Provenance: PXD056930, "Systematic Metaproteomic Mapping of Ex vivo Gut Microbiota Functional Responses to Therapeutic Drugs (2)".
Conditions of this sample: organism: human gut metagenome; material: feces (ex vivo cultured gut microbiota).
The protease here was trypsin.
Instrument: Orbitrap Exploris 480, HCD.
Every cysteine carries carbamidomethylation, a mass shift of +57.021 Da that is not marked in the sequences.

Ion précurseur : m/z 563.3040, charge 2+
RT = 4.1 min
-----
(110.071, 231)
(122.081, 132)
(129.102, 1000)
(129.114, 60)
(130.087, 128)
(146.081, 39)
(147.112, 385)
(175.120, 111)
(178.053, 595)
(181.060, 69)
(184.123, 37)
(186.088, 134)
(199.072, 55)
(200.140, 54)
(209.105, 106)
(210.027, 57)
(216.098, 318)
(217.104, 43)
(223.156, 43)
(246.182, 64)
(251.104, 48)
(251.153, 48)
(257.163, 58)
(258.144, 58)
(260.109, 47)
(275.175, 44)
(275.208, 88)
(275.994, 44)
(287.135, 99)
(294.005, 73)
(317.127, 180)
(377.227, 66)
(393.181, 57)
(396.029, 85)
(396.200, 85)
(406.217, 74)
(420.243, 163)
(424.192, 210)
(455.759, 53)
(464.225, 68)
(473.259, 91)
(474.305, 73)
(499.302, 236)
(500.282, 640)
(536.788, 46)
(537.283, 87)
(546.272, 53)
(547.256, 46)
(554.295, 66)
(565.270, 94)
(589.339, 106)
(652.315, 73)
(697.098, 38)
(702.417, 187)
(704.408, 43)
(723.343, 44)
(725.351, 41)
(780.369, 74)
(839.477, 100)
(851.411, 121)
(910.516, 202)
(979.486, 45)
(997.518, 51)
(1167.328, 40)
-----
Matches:
  SQAHLDAGAKK (99%)
Modified residues: none
Calculated monoisotopic mass: 1124.5938 Da
Precursor mass error: -0.3 ppm
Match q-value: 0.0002
Observed mass: 1124.593 Da
Order not shown by the fragments: S1-Q2
Ions assigned: y1+ (147.112), y2+ (275.208), y5+ (474.305), y6+ (589.339), y7+ (702.417), y8+ (839.477), y8++ (420.243), y9+ (910.516), y9++ (455.759), b2+ (216.098), b3+ (287.135), b4+ (424.192), b5+ (537.283), b6+ (652.315), b7+ (723.343), b8+ (780.369), b9+ (851.411), b10+ (979.486), y1-H2O+ (129.102), y1-NH3+ (130.087), b2-NH3+ (199.072), a4+ (396.200), precursor-H2O++ (554.295), internal GAK (257.163), imm H (110.071)